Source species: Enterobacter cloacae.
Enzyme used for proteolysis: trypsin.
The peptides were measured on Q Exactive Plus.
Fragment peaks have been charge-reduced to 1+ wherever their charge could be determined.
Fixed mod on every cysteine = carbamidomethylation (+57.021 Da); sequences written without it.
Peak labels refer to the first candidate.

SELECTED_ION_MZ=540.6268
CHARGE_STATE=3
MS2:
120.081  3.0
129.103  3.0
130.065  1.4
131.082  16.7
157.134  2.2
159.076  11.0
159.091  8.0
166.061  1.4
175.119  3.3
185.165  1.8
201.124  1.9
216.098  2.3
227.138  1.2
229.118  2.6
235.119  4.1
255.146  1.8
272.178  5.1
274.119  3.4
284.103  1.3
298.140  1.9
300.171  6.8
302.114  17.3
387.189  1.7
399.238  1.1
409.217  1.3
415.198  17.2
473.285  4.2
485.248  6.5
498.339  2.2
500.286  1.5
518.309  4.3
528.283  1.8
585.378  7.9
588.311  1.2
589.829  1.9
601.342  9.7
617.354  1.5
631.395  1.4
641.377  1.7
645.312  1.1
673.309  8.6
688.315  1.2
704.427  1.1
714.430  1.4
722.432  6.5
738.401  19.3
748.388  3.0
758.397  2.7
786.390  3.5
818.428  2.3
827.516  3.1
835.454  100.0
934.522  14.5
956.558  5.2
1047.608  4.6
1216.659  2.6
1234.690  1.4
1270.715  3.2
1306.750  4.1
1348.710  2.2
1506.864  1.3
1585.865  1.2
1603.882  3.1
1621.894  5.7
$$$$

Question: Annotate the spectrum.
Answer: [(175.12, "y1"), (473.29, "y4"), (601.34, "y5"), (738.40, "y6"), (835.45, "y7"), (934.52, "y8"), (1047.61, "y9"), (1348.71, "y11"), (159.08, "b2"), (387.19, "b4"), (818.43, "y7-NH3"), (1216.66, "y10-NH3"), (131.08, "a2"), (201.12, "LD-CO internal"), (229.12, "LD internal"), (235.12, "PH internal"), (272.18, "WL-CO internal"), (274.12, "DW-CO internal"), (300.17, "WL internal"), (302.11, "DW internal"), (399.24, "WLV internal"), (415.20, "LDW internal"), (528.28, "LDWL internal"), (159.09, "immonium W")]

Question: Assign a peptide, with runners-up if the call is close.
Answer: SALDWLVPHQANLR [0.99]